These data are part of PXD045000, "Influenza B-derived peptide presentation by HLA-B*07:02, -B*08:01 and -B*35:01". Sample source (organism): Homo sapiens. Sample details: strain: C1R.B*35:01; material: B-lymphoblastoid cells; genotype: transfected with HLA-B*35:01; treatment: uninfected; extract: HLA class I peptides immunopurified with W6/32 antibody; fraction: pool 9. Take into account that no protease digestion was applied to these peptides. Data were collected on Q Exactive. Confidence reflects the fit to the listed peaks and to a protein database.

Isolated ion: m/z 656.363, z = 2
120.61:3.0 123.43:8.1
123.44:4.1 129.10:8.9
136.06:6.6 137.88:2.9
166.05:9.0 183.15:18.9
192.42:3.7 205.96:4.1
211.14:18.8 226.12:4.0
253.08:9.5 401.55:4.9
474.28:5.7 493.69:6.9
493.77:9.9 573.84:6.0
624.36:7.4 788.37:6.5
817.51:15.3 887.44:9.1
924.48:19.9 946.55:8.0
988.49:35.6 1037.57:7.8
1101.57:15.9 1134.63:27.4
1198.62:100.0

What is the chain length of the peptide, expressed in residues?
A total of 11 residues.

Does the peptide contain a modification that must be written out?
Yes, it has oxidation on M11.

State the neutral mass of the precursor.
Result 1310.711 Da; calc: (m/z − 1.00728) × 2.

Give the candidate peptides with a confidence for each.
IPITVRHIESM(ox)
Certainty: 0.99

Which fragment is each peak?
1198.62  y10
988.49  y8
1134.63  y10-CH4SO
183.15  a2
211.14  b2
1101.57  y9
817.51  b7
253.08  y2
887.44  y7
166.05  y1
1037.57  y9-CH4SO
624.36  precursor-CH4SO^2
788.37  y6
573.84  b10^2

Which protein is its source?
DNA replication licensing factor MCM2 (MCM2, P49736), residues 760 to 770.

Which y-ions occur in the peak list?
y1, y2, y6, y7, y8, y9 and y10.

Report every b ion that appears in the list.
b2, b7 and b10.

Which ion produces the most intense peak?
At m/z 1198.62 the ion is y10, which denotes the last 10 residues (PITVRHIESM), charge 1+.